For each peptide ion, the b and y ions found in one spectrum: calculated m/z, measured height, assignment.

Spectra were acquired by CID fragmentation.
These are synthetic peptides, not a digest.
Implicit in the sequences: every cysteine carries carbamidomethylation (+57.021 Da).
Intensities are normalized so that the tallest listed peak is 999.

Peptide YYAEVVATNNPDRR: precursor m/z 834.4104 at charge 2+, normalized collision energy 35
x=327.134 y=300 = b2 | x=331.220 y=999 = y2 |
x=398.171 y=200 = b3 | x=472.239 y=100 = y8^2+ |
x=527.214 y=200 = b4 | x=571.307 y=799 = y10^2+ |
x=626.282 y=300 = b5 | x=635.829 y=200 = y11^2+ |
x=671.347 y=300 = y12^2+ | x=725.350 y=300 = b6 |
x=747.355 y=699 = b13^2+ | x=752.879 y=200 = y13^2+ |
x=796.388 y=599 = b7 | x=943.470 y=200 = y8 |
x=1011.478 y=200 = b9 | x=1042.539 y=100 = y9 |
x=1125.521 y=400 = b10 | x=1337.601 y=500 = b12 |
x=1493.702 y=500 = b13

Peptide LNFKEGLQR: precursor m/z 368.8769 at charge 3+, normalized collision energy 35
x=175.119 y=20 = y1 | x=228.134 y=230 = b2 |
x=237.145 y=10 = y4^2+ | x=303.178 y=140 = y2 |
x=316.674 y=10 = b5^2+ | x=375.203 y=10 = b3 |
x=401.727 y=10 = b7^2+ | x=416.262 y=20 = y3 |
x=439.248 y=999 = y7^2+ | x=473.283 y=60 = y4 |
x=496.270 y=589 = y8^2+ | x=602.326 y=70 = y5

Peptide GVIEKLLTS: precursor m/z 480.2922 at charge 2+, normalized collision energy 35
x=157.097 y=50 = b2 | x=207.098 y=150 = y2 |
x=270.181 y=90 = b3 | x=320.182 y=30 = y3 |
x=399.224 y=80 = b4 | x=402.247 y=999 = y7^2+ |
x=427.771 y=140 = b8^2+ | x=433.266 y=30 = y4 |
x=451.781 y=80 = y8^2+ | x=527.319 y=30 = b5 |
x=561.361 y=120 = y5 | x=640.403 y=50 = b6 |
x=690.403 y=270 = y6 | x=753.487 y=300 = b7 |
x=803.487 y=270 = y7 | x=854.535 y=140 = b8